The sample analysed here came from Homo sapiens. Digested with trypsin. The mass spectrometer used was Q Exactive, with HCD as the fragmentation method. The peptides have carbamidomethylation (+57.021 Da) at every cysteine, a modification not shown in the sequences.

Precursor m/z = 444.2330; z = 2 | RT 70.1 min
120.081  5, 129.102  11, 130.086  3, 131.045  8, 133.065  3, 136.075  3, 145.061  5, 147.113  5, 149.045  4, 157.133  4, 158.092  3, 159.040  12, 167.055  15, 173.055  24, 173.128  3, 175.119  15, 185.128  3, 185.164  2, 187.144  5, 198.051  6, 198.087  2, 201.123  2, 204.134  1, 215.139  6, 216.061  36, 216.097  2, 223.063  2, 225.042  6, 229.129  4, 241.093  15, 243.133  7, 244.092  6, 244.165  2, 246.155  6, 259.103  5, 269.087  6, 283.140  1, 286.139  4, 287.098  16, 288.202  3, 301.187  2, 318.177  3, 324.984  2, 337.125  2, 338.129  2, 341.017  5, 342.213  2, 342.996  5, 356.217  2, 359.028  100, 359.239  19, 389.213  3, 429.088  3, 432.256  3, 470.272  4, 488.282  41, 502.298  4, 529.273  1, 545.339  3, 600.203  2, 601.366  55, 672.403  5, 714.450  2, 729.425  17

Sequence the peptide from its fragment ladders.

The neutral mass calculated from the precursor m/z 444.2330 and charge 2+ is 886.451 Da.

y ladder as read from the C-terminus, with water plus a proton (19.018) as the base:
y1 175.119: +156.101 = R
y2 246.155: +71.036 = A
y3 359.239: +113.084 = L/I
y4 488.282: +129.043 = E
y5 601.366: +113.084 = L/I
y6 672.403: +71.037 = A
y7 729.425: +57.022 = G
Remainder from the last y ion to MH+: 158.03 = D with the terminal +43.01

b fragments, read from the N-terminus, starting with one proton (1.007):
b1 159.040: +158.033 = D with the terminal +43.01
b2 216.061: +57.021 = G
b3 287.098: +71.037 = A

Spectrum assigned to (carb)-DGALELAR (calc. 886.451 Da). The mass differences alone cannot distinguish L from I.

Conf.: probable
Identified fragments:
mz,ion
601.366,y5
488.282,y4
216.061,b2
359.239,y3
729.425,y7
287.098,b3
175.119,y1
159.040,b1
131.045,a1
243.133,LE internal
269.087,b3-H2O
246.155,y2
215.139,LE-CO internal
198.051,b2-H2O
672.403,y6
259.103,a3
229.129,y2-NH3
470.272,y4-H2O
157.133,AL-CO internal
158.092,y1-NH3
185.128,AL internal
342.213,y3-NH3
301.187,y5²⁺
356.217,LEL internal